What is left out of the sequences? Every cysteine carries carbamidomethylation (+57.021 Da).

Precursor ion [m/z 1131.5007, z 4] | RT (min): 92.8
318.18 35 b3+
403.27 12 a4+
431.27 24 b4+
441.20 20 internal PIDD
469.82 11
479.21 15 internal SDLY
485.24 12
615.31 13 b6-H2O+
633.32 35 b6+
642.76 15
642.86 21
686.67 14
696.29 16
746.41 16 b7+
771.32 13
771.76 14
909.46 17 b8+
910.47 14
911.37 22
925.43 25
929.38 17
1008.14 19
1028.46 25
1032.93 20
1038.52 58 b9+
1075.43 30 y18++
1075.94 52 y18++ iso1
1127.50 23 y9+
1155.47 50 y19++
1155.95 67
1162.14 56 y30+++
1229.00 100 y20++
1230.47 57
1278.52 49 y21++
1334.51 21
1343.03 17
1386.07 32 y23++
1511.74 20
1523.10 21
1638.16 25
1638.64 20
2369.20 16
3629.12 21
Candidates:
- FVAISDLYEPIDDGSESQVFCSCSYDATTHFETTCNDIK with an M+1 precursor - fairly confident
Modified residues: only the fixed ones
Chemical formula: C194H285N47O72S3
Monoisotopic mass: 4520.9247 Da
Share of listed intensity explained: 54%
Protein's organism: Mus musculus
Order taken from the database: F1-A3, S5-D6, P10-E16, S17-Q18, S22-H30, F31-K39

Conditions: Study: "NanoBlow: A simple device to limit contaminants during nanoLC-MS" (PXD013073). The sample analysed here came from Mus musculus. The sample: material: brain tryptic digest; dose: 100 ng peptide injected. Peptides were generated by digestion with trypsin. Spectra were acquired by HCD fragmentation; the instrument was Q Exactive.